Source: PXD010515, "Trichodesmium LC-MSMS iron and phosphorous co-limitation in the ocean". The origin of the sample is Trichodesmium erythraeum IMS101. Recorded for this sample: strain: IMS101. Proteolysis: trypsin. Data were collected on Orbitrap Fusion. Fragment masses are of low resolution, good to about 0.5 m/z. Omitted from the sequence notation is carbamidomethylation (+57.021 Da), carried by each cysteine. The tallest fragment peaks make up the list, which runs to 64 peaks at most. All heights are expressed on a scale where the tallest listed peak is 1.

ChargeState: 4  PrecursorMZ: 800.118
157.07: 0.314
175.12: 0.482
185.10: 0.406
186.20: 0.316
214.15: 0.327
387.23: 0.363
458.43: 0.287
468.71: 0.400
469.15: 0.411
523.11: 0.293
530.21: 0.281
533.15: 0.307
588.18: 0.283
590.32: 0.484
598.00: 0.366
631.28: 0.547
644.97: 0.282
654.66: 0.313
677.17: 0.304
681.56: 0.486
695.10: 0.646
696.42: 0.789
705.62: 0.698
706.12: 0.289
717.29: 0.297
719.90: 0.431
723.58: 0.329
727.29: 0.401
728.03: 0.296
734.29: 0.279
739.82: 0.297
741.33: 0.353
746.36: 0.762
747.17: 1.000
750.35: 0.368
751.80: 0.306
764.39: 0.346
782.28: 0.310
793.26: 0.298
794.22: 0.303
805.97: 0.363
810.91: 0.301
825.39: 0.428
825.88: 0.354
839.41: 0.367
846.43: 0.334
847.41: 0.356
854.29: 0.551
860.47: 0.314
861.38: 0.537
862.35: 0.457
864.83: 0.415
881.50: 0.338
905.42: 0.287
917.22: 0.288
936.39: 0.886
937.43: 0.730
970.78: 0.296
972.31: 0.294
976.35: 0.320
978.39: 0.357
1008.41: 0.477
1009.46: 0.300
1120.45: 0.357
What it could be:
  NVLELRPINEHGEFIDDDDDDDDEVLR, probability 99%
Chemical formula: C134H205N37O54
Explained intensity: 22%
Backbone bonds with an ion: 11 of 26
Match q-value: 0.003
Source protein: Ferredoxin III (Tery_1885, Q114D3)
Residues: 40-66
Taxon: Trichodesmium erythraeum
Precursor neutral mass: 3196.443 Da
Order not shown by the fragments: N1-V2, L3-N9, E10-E13, F14-I15, D23-E24
Explained peaks:
157.07: 0.314 <y1-H2O+>
175.12: 0.482 <y1+>
185.10: 0.406 <?>
186.20: 0.316 <?>
214.15: 0.327 <b2+>
387.23: 0.363 <y3+>
458.43: 0.287 <?>
468.71: 0.400 <?>
469.15: 0.411 <?>
523.11: 0.293 <?>
530.21: 0.281 <?>
533.15: 0.307 <?>
588.18: 0.283 <b15+++>
590.32: 0.484 <?>
598.00: 0.366 <?>
631.28: 0.547 <y5+>
644.97: 0.282 <?>
654.66: 0.313 <?>
677.17: 0.304 <?>
681.56: 0.486 <?>
695.10: 0.646 <?>
696.42: 0.789 <?>
705.62: 0.698 <?>
706.12: 0.289 <?>
717.29: 0.297 <y18+++>
719.90: 0.431 <?>
723.58: 0.329 <?>
727.29: 0.401 <?>
728.03: 0.296 <?>
734.29: 0.279 <?>
739.82: 0.297 <?>
741.33: 0.353 <?>
746.36: 0.762 <y6+>
747.17: 1.000 <?>
750.35: 0.368 <?>
751.80: 0.306 <b13++>
764.39: 0.346 <?>
782.28: 0.310 <?>
793.26: 0.298 <?>
794.22: 0.303 <?>
805.97: 0.363 <?>
810.91: 0.301 <?>
825.39: 0.428 <b14++ or y21+++>
825.88: 0.354 <?>
839.41: 0.367 <?>
846.43: 0.334 <?>
847.41: 0.356 <?>
854.29: 0.551 <?>
860.47: 0.314 <?>
861.38: 0.537 <y7+>
862.35: 0.457 <?>
864.83: 0.415 <?>
881.50: 0.338 <b15++>
905.42: 0.287 <?>
917.22: 0.288 <?>
936.39: 0.886 <?>
937.43: 0.730 <?>
970.78: 0.296 <b25+++>
972.31: 0.294 <?>
976.35: 0.320 <y8+>
978.39: 0.357 <?>
1008.41: 0.477 <?>
1009.46: 0.300 <?>
1120.45: 0.357 <?>